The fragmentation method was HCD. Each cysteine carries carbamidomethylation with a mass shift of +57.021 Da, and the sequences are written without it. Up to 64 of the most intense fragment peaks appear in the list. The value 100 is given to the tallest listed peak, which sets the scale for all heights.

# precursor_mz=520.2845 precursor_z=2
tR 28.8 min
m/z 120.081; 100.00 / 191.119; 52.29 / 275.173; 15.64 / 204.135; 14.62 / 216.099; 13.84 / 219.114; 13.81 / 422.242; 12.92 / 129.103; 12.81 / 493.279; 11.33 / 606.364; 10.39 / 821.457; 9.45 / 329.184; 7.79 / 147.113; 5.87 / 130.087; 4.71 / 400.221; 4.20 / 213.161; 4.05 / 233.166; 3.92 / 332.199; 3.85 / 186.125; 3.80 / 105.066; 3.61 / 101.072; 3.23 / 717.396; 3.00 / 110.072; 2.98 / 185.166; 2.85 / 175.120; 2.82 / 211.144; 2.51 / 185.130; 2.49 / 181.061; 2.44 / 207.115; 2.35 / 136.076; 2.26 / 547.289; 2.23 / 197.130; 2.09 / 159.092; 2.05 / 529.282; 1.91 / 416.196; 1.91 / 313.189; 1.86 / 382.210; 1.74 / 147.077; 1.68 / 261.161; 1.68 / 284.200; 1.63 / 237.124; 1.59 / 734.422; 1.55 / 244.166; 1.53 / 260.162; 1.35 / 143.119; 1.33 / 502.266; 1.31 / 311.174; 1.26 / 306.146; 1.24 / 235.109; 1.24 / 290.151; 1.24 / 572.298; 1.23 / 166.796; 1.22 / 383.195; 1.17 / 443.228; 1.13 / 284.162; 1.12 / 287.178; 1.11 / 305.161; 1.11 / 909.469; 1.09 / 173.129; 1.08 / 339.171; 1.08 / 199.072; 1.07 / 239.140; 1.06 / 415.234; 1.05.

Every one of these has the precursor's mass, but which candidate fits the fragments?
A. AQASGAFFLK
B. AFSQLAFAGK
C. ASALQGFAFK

Best fit: B
Matches among the b and y ions: 2 for A, 11 for B and 1 for C.

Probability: 99%
Explained peaks: imm. Q (101.072) | imm. F (120.081) | y1-H2O (129.103) | y1-NH3 (130.087) | y1 (147.113) | int LA (185.130) | y2-H2O (186.125) | a2 (191.119) | y2 (204.135) | int FS-CO (207.115) | int SQ (216.099) | b2 (219.114) | int FS (235.109) | y3 (275.173) | int AFA (290.151) | b3 (306.146) | int SQL-H2O (311.174) | int QLA (313.189) | int SQL (329.184) | int LAF (332.199) | int SQLA (400.221) | b4-H2O (416.196) | y4 (422.242) | y5 (493.279) | b5-H2O (529.282) | b5 (547.289) | y6 (606.364) | y7-NH3 (717.396) | y7 (734.422) | y8 (821.457)